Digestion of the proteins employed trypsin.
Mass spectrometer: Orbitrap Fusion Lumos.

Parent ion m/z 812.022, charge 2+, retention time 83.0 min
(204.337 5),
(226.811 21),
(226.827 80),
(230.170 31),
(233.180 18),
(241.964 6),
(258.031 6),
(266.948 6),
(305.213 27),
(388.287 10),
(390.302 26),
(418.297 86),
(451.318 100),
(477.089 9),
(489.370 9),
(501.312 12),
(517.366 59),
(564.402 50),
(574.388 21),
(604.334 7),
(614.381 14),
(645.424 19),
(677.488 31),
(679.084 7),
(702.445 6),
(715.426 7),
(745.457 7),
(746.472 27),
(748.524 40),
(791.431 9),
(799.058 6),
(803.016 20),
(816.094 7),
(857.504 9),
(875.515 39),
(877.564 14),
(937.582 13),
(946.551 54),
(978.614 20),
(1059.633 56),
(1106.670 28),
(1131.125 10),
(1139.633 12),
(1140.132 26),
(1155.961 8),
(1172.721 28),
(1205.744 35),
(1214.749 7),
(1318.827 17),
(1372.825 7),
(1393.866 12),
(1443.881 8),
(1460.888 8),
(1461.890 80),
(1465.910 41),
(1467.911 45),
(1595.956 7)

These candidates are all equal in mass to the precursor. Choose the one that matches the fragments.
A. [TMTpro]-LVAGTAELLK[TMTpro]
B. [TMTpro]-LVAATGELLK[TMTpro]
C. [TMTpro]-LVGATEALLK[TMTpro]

Chosen: C ([TMTpro]-LVGATEALLK[TMTpro]).

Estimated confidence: 99%
Explained peaks:
305.213	tag ion
390.302	a1
418.297	b1
451.318	y1
489.370	a2
517.366	b2
564.402	y2
574.388	b3
645.424	b4
677.488	y3
746.472	b5
748.524	y4
803.016	precursor-18^2
857.504	b6-18
875.515	b6
877.564	y5
946.551	b7
978.614	y6
1059.633	b8
1106.670	y8
1172.721	b9
1205.744	y9